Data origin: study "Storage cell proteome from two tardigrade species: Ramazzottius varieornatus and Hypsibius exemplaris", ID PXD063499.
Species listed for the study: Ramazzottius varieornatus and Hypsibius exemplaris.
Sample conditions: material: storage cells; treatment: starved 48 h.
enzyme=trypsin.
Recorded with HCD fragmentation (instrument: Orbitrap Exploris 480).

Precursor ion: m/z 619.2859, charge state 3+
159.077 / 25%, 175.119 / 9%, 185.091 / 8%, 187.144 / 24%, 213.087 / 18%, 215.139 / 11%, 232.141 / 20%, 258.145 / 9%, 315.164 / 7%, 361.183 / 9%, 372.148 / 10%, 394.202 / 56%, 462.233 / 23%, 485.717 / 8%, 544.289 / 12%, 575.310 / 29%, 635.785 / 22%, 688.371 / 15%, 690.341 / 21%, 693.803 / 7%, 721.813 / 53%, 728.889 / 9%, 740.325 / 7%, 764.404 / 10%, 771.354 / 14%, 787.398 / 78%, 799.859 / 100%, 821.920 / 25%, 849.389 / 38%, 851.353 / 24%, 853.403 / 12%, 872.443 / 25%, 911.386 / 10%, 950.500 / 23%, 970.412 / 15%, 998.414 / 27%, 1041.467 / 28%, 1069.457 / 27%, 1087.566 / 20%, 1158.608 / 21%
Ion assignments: b2 = 159.08 | y1 = 175.12 | int. PD-CO = 185.09 | int. IT-CO = 187.14 | int. PD = 213.09 | int. IT = 215.14 | y2 = 232.14 | b3 = 258.15 | b4 = 315.16 | y3 = 361.18 | y7 2+ = 394.20 | y4 = 462.23 | y5 = 575.31 | y12 2+ = 635.79 | y6 = 690.34 | y14 2+ = 721.81 | y15 2+ = 771.35 | y7 = 787.40 | y16 2+ = 799.86 | y17 2+ = 849.39 | b10 = 851.35 | b11 = 998.41 | a12 = 1041.47 | b12 = 1069.46
Interpretation: SAVGVGDEGGFAPDITEGR with a sodium ion in place of a proton (+21.982 Da); the site is not settled [very likely]
Source protein: Enolase (RvY_19000-1, A0A1D1WAD3)
Protein's organism: Ramazzottius varieornatus
Observed mass: 1854.836 Da